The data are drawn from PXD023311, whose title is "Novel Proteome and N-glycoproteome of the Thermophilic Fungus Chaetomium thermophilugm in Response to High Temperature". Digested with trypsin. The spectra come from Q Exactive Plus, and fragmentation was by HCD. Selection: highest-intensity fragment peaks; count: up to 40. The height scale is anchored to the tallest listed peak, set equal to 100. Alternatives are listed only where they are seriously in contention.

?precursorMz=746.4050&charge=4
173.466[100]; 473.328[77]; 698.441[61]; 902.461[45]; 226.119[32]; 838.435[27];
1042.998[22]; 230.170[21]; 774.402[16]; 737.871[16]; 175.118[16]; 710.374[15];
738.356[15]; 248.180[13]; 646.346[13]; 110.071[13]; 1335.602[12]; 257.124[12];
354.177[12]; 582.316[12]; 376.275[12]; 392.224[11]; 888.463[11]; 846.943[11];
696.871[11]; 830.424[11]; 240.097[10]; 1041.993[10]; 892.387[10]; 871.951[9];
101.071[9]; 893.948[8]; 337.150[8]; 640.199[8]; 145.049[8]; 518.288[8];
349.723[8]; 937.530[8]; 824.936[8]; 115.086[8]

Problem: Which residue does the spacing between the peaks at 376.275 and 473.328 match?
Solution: The gap comes to 97.053. The residue that fits is proline (P), residue mass 97.053.

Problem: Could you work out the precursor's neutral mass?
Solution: Subtract 1.00728 from the m/z and multiply the result by 4: 2981.591 Da.

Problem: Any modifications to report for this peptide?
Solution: Affirmative: a TMT 6/10/11-plex tag on the N-terminus and a TMT 6/10/11-plex tag on K20.

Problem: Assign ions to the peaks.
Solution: 101.071: Imm-Q; 110.071: Imm-H; 226.119: internal QP; 230.170: cleaved tag; 257.124: internal QQ; 349.723: y4++; 354.177: internal QQP; 376.275: y1+; 473.328: y2+; 518.288: b6++; 582.316: b7++; 646.346: b8++; 698.441: y4+; 710.374: b9++; 774.402: b10++; 838.435: b11++; 893.948: b12-NH3++; 902.461: b12++; 937.530: y6-NH3+

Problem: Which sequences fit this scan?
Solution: [TMT6plex]-RHQQQQQQQQQQPQQQPQPK[TMT6plex]
ID confidence: 0.90

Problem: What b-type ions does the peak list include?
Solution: b6, b7, b8, b9, b10, b11 and b12.

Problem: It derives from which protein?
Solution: PHD-type domain-containing protein (CTHT_0034950, G0S6H6, Chaetomium thermophilum), residues 821 to 840.

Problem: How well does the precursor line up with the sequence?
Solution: theoretical_mz=746.3997; error=+7.1 ppm.

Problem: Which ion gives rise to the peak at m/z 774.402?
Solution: m/z 774.402 corresponds to b10++, i.e. the first 10 residues (RHQQQQQQQQ), charge 2+.